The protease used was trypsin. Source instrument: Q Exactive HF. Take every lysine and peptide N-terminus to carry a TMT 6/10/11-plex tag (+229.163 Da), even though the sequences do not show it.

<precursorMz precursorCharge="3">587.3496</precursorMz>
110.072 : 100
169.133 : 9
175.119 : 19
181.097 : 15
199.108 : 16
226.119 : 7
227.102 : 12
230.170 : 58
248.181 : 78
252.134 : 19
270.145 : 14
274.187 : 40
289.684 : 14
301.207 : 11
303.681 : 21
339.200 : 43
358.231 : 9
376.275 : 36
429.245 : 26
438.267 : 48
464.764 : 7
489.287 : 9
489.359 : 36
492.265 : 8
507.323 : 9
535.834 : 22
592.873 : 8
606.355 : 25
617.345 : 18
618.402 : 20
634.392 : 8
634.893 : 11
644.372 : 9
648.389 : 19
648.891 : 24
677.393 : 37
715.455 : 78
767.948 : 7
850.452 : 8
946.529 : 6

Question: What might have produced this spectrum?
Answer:
1) AHPAAPTAVPELK | high

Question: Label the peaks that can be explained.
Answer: [(376.275, "y(1)"), (489.359, "y(2)"), (618.402, "y(3)"), (715.455, "y(4)"), (358.231, "y(4)²⁺"), (301.207, "b(1)"), (438.267, "b(2)"), (606.355, "b(4)"), (303.681, "b(4)²⁺"), (677.393, "b(5)"), (339.200, "b(5)²⁺"), (946.529, "b(8)"), (429.245, "b(7)-H2O²⁺"), (464.764, "b(8)-H2O²⁺"), (507.323, "a(3)"), (181.097, "int. PT-H2O"), (199.108, "int. PT"), (227.102, "int. PE"), (252.134, "int. APT-H2O"), (270.145, "int. APT"), (110.072, "Imm-H"), (230.170, "cleaved tag")]

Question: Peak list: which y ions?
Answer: y1, y2, y3 and y4.

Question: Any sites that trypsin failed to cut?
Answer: No, none.

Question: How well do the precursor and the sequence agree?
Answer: From the calculated m/z, 587.3539, an error of -7.3 ppm follows.

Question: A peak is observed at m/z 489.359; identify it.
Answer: At m/z 489.359: y(2), corresponding to the last 2 residues (LK), charge 1+.